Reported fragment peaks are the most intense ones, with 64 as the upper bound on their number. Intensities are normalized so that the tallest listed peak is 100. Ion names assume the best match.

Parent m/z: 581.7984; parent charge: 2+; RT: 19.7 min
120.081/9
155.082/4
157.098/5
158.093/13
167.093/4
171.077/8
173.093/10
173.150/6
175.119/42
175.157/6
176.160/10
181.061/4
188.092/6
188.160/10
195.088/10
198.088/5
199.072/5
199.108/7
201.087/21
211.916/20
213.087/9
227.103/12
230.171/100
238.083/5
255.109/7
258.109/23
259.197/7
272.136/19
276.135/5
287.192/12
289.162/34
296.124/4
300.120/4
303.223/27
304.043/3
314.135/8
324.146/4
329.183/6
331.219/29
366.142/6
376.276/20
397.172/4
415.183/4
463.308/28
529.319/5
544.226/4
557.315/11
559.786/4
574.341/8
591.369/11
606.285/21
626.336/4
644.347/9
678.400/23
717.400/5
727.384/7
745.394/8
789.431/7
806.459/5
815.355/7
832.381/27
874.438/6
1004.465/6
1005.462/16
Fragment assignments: 158.093: y1-NH3; 175.119: y1; 230.171: whole tag; 272.136: y2-NH3; 289.162: y2; 296.124: PES-H2O internal; 303.223: a1; 314.135: PES internal; 331.219: b1; 415.183: PEST internal; 529.319: a3; 544.226: PESTE internal; 557.315: b3; 606.285: y5; 626.336: b4-H2O; 644.347: b4; 717.400: a5; 727.384: b5-H2O; 745.394: b5; 815.355: y7-NH3; 832.381: y7; 874.438: b6
Plausible peptides:
1. (tmt)-TPESTENR (99%)
Chemical formula: C44[13C]4H80N13[15N]O19
Mass error: -0.5 ppm
Bond coverage: 6 of 7
Organism: Mus musculus
Measured neutral mass: 1161.582 Da

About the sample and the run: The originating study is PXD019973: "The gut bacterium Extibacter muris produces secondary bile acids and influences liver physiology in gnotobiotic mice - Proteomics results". The sample material stems from Mus musculus. The sample: material: liver. The proteins were cleaved with trypsin. Spectrometer: Q Exactive HF.